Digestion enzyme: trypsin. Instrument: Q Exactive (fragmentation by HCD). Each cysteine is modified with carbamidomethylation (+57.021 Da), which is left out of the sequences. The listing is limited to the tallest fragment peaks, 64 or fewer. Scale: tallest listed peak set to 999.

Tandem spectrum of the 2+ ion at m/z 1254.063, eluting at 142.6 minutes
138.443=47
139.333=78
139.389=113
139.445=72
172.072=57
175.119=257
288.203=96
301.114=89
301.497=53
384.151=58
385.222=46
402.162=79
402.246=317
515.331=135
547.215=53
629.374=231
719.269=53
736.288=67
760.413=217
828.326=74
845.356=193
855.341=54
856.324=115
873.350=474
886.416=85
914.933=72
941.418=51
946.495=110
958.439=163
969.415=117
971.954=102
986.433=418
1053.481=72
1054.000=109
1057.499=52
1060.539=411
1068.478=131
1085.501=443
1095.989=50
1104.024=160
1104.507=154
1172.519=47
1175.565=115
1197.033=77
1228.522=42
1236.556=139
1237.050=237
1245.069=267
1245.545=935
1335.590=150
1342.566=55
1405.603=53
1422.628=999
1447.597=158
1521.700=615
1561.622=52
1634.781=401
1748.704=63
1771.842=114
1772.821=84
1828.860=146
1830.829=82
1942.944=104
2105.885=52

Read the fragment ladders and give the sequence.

Given a precursor m/z of 1254.063 and a charge of 2+, the neutral mass equals 2506.111 Da.

Reading from the C-terminal end, the y series starts at water plus a proton (19.018):
y1 175.119: +156.101 = R
y2 288.203: +113.084 = L/I
y3 402.246: +114.043 = N
y4 515.331: +113.085 = L/I
y5 629.374: +114.043 = N
y6 760.413: +131.039 = M
y7 946.495: +186.082 = W
y8 1060.539: +114.044 = N
y9 1175.565: +115.026 = D
y10 1335.590: +160.025 = C(+57.02)
y11 1422.628: +87.038 = S
y12 1521.700: +99.072 = V
y13 1634.781: +113.081 = L/I
y14 1771.842: +137.061 = H
y15 1828.860: +57.018 = G
The gap from the last y ion to the whole peptide (MH+) is 678.26, which corresponds to a gap, not read here

From the N-terminus, the b series, with one proton (1.007) as its origin:
b2 172.072: +171.065 = a gap that fits G + N (order open)
b3 301.114: +129.042 = E
b4 402.162: +101.048 = T
b? 736.288: +334.126 = a gap, not read here
b? 873.350: +137.062 = H
b? 986.433: +113.083 = L/I
b? 1085.501: +99.068 = V
b? 1447.597: +362.096 = a gap, not read here
b? 1561.622: +114.025 = N
b? 2105.885: +544.263 = a gap, not read here
Step from the last b ion to MH+ less water: 383.22 = a gap, not read here

From b 402.162, y 1828.860 and the neutral mass: 277.10 = a gap that fits N + Y (order open)

The steps fix [171.065]ET[277.10]GHLVSCDNWMNLNLR, where a mass stands for residues that they leave open. Any L could be I.

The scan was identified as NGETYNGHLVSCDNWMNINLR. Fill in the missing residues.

NG accounts for the 171.065 gap (calc. 171.064).
YN accounts for the 277.10 gap (calc. 277.106).
Calculated mass 2506.112 Da; observed 2506.111 Da.

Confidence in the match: 0.99
Peak labels:
y1: 175.119
y2: 288.203
y3: 402.246
y4: 515.331
y5: 629.374
y6: 760.413
y7: 946.495
y8: 1060.539
y9: 1175.565
y10: 1335.590
y11: 1422.628
y12: 1521.700
y13: 1634.781
y14: 1771.842
y14++: 886.416
y15: 1828.860
y15++: 914.933
y16++: 971.954
y17++: 1053.481
y20++: 1197.033
b2: 172.072
b3: 301.114
b4: 402.162
b7: 736.288
b8: 873.350
b9: 986.433
b10: 1085.501
b13: 1447.597
b14: 1561.622
b18: 2105.885
y3-NH3: 385.222
y11-NH3: 1405.603
b4-H2O: 384.151
b5-H2O: 547.215
b7-NH3: 719.269
b8-H2O: 855.341
b8-NH3: 856.324
b9-NH3: 969.415
b10-NH3: 1068.478
a8: 845.356
a9: 958.439
p-H2O++: 1245.069
p-NH3++: 1245.545